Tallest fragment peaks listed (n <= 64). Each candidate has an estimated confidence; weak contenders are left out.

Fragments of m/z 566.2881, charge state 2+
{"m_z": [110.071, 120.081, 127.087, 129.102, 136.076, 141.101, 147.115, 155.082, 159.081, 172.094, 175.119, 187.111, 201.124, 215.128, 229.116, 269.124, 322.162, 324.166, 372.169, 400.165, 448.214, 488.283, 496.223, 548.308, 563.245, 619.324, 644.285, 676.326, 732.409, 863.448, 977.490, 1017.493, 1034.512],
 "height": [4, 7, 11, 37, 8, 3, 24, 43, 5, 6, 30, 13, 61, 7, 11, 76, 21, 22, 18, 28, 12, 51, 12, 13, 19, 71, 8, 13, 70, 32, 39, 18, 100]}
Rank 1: PGNMLMGNGLK (very strong)
Mods: none | Formula: C47H82N14O14S2 | Observed mass: 1130.562 Da | Termini: one end was not made by the enzyme | Stretches of unproven order: G7-L10
Annotated peaks: 127.087 a_2 | 129.102 y_1-H2O | 147.115 y_1 | 155.082 b_2 | 269.124 b_3 | 372.169 a_4 | 400.165 b_4 | 488.283 y_5 | 496.223 b_5-NH3 | 619.324 y_6 | 644.285 b_6 | 732.409 y_7 | 863.448 y_8 | 977.490 y_9 | 1017.493 y_10-NH3 | 1034.512 y_10

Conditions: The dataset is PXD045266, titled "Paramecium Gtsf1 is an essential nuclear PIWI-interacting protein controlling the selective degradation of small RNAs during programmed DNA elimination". The sample was taken from Paramecium triaurelia. The sample: strain: 51; material: whole cells; time: about 1.5 h before onset of autogamy; extract: anti-FLAG immunoprecipitation. Proteins were digested with trypsin. Spectrometer: LTQ Orbitrap Elite.